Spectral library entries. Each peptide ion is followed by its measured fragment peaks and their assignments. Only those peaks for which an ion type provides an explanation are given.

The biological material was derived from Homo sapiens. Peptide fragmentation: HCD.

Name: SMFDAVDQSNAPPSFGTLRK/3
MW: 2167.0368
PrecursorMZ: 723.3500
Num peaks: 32
120.0815 42 F immonium
129.1029 28 y1-18
143.1178 7 int(AV-28)
147.1133 12 y1
171.1132 8 int(AV)
191.0856 67 a2
215.1395 8 int(TL)
219.0806 41 b2
244.0936 10 int(DQ)
263.1033 16 int(FD)
286.1403 8 int(DAV)
334.1408 17 int(FDA)
433.2078 8 int(FDAV)
501.7923 54 y9^2+
574.3688 9 y5
637.8462 10 y12^2+
693.3708 14 y13-17^2+
701.8854 16 y13^2+
721.4391 7 y6
759.3950 31 y14^2+
808.4672 9 y7
808.9277 24 y15^2+
835.9285 5 y16-17^2+
844.4492 21 y16^2+
901.9590 38 y17^2+
905.5259 36 y8
966.9821 8 y18-17^2+
967.4875 12 y18-17^2+ iso1
975.4946 52 y18^2+
1002.5782 100 y9
1073.6064 15 y10
1187.6520 8 y11
Estimated confidence: 0.90